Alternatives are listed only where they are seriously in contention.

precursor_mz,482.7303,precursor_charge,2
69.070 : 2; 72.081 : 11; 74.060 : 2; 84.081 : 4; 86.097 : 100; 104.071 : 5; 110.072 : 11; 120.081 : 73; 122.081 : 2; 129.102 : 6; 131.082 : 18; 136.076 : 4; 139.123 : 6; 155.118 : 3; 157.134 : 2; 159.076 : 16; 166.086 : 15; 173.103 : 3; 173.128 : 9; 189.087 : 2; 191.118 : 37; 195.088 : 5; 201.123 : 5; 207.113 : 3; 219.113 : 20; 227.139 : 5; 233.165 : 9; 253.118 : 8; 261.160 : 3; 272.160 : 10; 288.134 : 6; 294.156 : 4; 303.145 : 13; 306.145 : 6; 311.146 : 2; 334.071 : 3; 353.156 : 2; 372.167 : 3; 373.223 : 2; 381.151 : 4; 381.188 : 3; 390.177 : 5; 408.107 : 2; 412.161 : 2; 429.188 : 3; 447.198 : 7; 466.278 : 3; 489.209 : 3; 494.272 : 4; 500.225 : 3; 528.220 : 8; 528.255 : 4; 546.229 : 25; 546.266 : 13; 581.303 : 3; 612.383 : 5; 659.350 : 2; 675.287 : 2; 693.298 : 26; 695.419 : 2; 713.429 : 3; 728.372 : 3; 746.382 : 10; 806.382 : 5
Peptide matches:
#1 SAIFGGEHF [99%]
Modified residues: none
Elemental formula: C45H61N11O13
Precursor error: +1.1 ppm
Matched intensity: 58%
Cleavages seen: 6 of 8
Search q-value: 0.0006
Protein match: Prenylcysteine oxidase 1-like (PCYOX1L, Q8NBM8)
Organism: Homo sapiens
Observed mass: 963.446 Da
Residues the ladder does not order: S1-A2, G6-E7
Peak labels: y1 166.086; y2 303.145; y4 489.209; y5 546.229; y6 693.298; y7 806.382; b2 159.076; b3 272.160; y5-H2O 528.220; y6-H2O 675.287; a2 131.082; internal IF-CO 233.165; internal IF 261.160; internal GGEH 381.151; L/I immonium 86.097; H immonium 110.072; F immonium 120.081

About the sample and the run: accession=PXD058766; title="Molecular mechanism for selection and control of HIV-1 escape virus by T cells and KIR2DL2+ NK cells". The study's record names Homo sapiens and Human immunodeficiency virus 1. Sample conditions: strain: CD4.221-C*12:02; material: B lymphoblastoid cells; treatment: HIV-1 NL4-3 PolV472A infection; genotype: virus Pol V472A mutant; time: 3 days post infection; extract: HLA class I peptides (W6/32 immunoprecipitation); fraction: odd fraction pool. Protease digestion: not performed. Acquisition was done on Q Exactive HF.